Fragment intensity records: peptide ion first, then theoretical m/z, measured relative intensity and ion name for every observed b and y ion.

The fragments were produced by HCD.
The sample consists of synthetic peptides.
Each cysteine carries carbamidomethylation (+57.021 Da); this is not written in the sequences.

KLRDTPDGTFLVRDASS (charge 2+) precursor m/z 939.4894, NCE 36
193.082	5 y2
242.186	4 b2
398.287	17 b3
492.759	6 b9(2+)
513.314	42 b4
535.247	4 y5
566.293	13 b10(2+)
614.362	10 b5
622.835	16 b11(2+)
634.315	6 y6
672.370	6 b12(2+)
747.400	4 y7
750.420	20 b13(2+)
807.934	69 b14(2+)
818.900	11 y15(2+)
826.442	100 b7
843.452	5 b15(2+)
875.442	11 y16(2+)
886.968	16 b16(2+)
894.468	5 y8
984.511	5 b9
1052.537	96 y10
1131.579	6 b10
1167.564	5 y11
1244.663	5 b11
1264.617	21 y12
1343.732	2 b12
1365.664	15 y13
1480.691	6 y14

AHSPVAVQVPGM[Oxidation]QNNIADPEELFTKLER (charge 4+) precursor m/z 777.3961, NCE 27
175.119	2 y1
209.103	4 b2
282.150	2 b6(2+)
296.135	4 b3
304.162	1 y2
323.698	1 y5(2+)
331.685	14 b7(2+)
395.714	15 b8(2+)
397.232	1 y6(2+)
417.246	2 y3
445.248	6 b9(2+)
453.774	1 y7(2+)
492.257	4 b5
518.295	1 y8(2+)
522.285	1 b11(2+)
563.294	16 b6
595.803	1 b12(2+)
631.343	20 y10(2+)
639.662	1 y16(3+)
646.388	3 y5
659.832	1 b13(2+)
662.362	14 b7
688.674	1 y17(3+)
688.856	4 y11(2+)
707.681	1 y18(3+)
716.854	1 b14(2+)
724.375	11 y12(2+)
740.032	100 y19(3+)
773.055	8 y20(3+)
773.875	1 b15(2+)
780.917	4 y13(2+)
790.421	36 b8
793.457	4 y6
815.741	1 y21(3+)
830.417	1 b16(2+)
837.938	4 y14(2+)
889.489	34 b9
894.960	4 y15(2+)
906.541	2 y7
937.816	1 y25(3+)
958.989	3 y16(2+)
1032.507	1 y17(2+)
1035.583	1 y8
1043.563	1 b11
1061.018	3 y18(2+)
1101.018	4 b21(2+)
1109.544	48 y19(2+)
1159.078	3 y20(2+)
1164.626	1 y9
1190.599	1 b12
1223.108	1 y21(2+)
1261.679	10 y10
1318.657	1 b13
1376.706	2 y11
1447.743	2 y12
1449.737	1 y26(2+)
1560.827	1 y13

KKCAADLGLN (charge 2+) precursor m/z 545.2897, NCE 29
133.061	100 y1
246.145	26 y2
257.197	5 b2
303.166	9 y3
394.210	10 b7(2+)
416.250	14 y4
417.228	4 b3
422.721	34 b8(2+)
479.263	75 b9(2+)
488.265	12 b4
559.302	13 b5
674.329	28 b6
787.413	22 b7
844.435	72 b8
957.519	73 b9
961.477	5 y9

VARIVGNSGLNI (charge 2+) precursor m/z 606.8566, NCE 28
132.102	9 y1
171.113	5 b2
246.145	78 y2
327.214	10 b3
355.719	1 b7(2+)
359.229	4 y3
399.235	5 b8(2+)
416.250	2 y4
427.746	19 b9(2+)
440.298	10 b4
484.288	12 b10(2+)
503.282	3 y5
539.366	40 b5
541.309	16 b11(2+)
596.388	7 b6
617.325	1 y6
674.347	4 y7
710.431	22 b7
773.415	2 y8
797.463	17 b8
854.484	60 b9
886.499	1 y9
967.568	100 b10
1042.600	2 y10
1081.611	19 b11
1113.637	1 y11

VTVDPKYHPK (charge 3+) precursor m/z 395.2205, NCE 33
147.113	92 y1
201.123	64 b2
244.166	100 y2
381.224	21 y3
385.221	97 y6(2+)
415.219	6 b4
442.735	7 y7(2+)
542.793	11 y9(2+)
544.288	37 y4
672.383	35 y5
769.436	40 y6
884.462	11 y7

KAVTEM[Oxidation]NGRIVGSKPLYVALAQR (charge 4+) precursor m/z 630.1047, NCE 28
175.119	15 y1
200.139	12 b2
299.208	12 b3
303.178	7 y2
374.215	31 y3
400.255	3 b4
487.299	41 y4
502.253	4 b9(2+)
515.806	42 y9(2+)
528.956	10 b15(3+)
529.298	14 b5
558.336	100 y5
558.795	4 b10(2+)
566.650	25 b16(3+)
608.329	18 b11(2+)
621.005	33 b17(3+)
623.369	5 y11(2+)
636.840	4 b12(2+)
654.028	21 b18(3+)
657.404	66 y6
677.707	13 b19(3+)
680.356	24 b13(2+)
706.721	8 y19(3+)
715.401	8 b20(3+)
740.404	31 y20(3+)
744.404	50 b14(2+)
773.427	44 y21(3+)
797.106	60 y22(3+)
820.468	58 y7
849.472	6 b16(2+)
933.552	12 y8
1030.604	22 y9

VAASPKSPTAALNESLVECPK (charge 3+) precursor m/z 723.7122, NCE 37
147.113	31 y1
171.113	70 b2
242.150	26 b3
244.166	100 y2
329.182	17 b4
404.196	71 y3
420.235	7 b9(2+)
455.753	8 b10(2+)
491.272	13 b11(2+)
533.239	56 y4
554.330	6 b6
632.307	61 y5
641.362	19 b7
669.357	17 b14(2+)
745.391	35 y6
832.423	59 y7
839.462	18 b9
883.470	4 b18(2+)
910.499	31 b10
961.466	27 y8
981.536	55 b11
1075.509	30 y9
1094.620	10 b12
1188.593	6 y10

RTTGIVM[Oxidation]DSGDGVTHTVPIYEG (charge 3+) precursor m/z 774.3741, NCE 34
205.082	38 y2
368.145	42 y3
388.210	10 b7(2+)
416.225	9 b4
529.309	50 b5
578.282	31 y5
628.378	43 b6
703.833	10 b14(2+)
772.362	53 b15(2+)
822.886	100 b16(2+)
872.420	56 b17(2+)
890.440	39 b8
920.947	26 b18(2+)
977.472	38 b9
977.489	38 b19(2+)
1149.521	26 b11
1305.610	28 b13
1406.658	30 b14

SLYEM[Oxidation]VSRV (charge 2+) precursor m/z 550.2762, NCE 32
118.086	4 y1
201.123	44 b2
274.187	9 y2
304.165	4 y5(2+)
361.219	39 y3
364.187	8 b3
368.687	6 y6(2+)
450.218	31 y7(2+)
460.288	36 y4
506.760	2 y8(2+)
607.323	72 y5
736.366	92 y6
899.429	100 y7

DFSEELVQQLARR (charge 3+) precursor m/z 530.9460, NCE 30
175.119	1 y1
263.103	7 b2
350.135	1 b3
386.233	1 y6(2+)
435.767	3 y7(2+)
492.309	8 y8(2+)
556.830	15 y9(2+)
621.352	18 y10(2+)
664.868	100 y11(2+)
738.402	1 y12(2+)

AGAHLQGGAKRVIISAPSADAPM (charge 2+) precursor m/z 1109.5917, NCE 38
150.058	4 y1
247.111	100 y2
318.148	7 y3
337.162	63 b4
450.246	34 b5
573.828	5 b12(2+)
578.305	16 b6
630.370	11 b13(2+)
635.326	3 b7
686.912	10 b14(2+)
730.428	5 b15(2+)
763.385	5 b9
765.947	9 b16(2+)
951.021	17 b20(2+)
1047.581	4 b11
1259.733	7 b13
1530.886	10 b16
1640.879	8 y17
1901.035	14 b20

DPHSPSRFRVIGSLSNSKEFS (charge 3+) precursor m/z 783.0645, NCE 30
106.050	22 y1
253.118	80 y2
350.146	20 b3
382.161	13 y3
510.256	23 y4
590.305	8 b10(2+)
597.288	12 y5
712.381	85 y13(2+)
775.415	31 b14(2+)
818.931	100 b15(2+)
875.953	90 b16(2+)
919.469	88 b17(2+)
956.008	17 y17(2+)
983.516	85 b18(2+)
999.524	30 y18(2+)
1048.038	41 b19(2+)

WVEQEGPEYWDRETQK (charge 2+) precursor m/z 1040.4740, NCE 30
147.113	6 y1
275.171	15 y2
286.155	55 b2
376.219	21 y3
415.198	27 b3
505.262	10 y4
543.256	26 b4
661.363	48 y5
672.299	31 b5
704.828	20 y11(2+)
729.320	10 b6
769.350	5 y12(2+)
776.390	18 y6
833.379	32 y13(2+)
897.900	100 y14(2+)
947.434	21 y15(2+)
962.469	39 y7
967.421	6 b15(2+)
1118.479	4 b9
1125.532	30 y8
1351.628	48 y10
1408.649	98 y11
1537.692	39 y12
1665.750	6 y13
1794.793	11 y14